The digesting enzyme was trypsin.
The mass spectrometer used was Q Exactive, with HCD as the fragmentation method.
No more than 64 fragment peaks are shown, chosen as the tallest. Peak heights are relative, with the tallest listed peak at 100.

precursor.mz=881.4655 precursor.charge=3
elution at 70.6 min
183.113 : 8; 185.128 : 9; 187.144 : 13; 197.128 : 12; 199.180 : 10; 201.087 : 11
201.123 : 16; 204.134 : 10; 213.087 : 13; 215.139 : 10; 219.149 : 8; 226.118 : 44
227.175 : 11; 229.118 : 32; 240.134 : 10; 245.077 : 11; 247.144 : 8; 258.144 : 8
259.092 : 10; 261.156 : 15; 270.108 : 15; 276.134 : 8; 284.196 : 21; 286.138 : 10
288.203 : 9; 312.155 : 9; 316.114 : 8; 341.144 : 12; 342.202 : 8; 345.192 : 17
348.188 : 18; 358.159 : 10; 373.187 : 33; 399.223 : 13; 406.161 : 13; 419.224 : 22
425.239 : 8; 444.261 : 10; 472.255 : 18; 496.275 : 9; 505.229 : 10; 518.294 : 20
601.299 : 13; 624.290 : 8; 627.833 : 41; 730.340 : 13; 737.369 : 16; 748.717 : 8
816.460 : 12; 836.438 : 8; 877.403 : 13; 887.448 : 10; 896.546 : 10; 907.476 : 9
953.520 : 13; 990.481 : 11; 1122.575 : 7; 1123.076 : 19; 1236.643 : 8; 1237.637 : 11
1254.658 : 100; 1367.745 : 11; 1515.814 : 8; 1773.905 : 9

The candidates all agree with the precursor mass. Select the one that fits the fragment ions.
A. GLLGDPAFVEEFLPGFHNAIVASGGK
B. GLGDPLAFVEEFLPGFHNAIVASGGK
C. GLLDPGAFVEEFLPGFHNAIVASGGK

C
Match counts for b and y ions: 12 for A, 11 for B and 15 for C.

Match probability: 0.99
Fragment ions: y2 204.13, int. PGA 226.12, int. VAS-H2O 240.13, int. VAS 258.14, y3 261.16, int. DPG 270.11, int. GAF 276.13, b3 284.20, int. DPGA 341.14, int. LLD 342.20, y4 348.19, int. VEE 358.16, int. PGAF 373.19, b4 399.22, int. EEF 406.16, y5 419.22, int. PGAFV 472.26, b5 496.28, int. FVEE 505.23, y6 518.29, int. PGAFVE 601.30, int. PGFHNA 624.29, y13++ 627.83, y9 816.46, y10 953.52, y22++ 1122.58, y22++ isotope 1123.08, y24++ 1236.64, y13-NH3 1237.64, y13 1254.66, y14 1367.75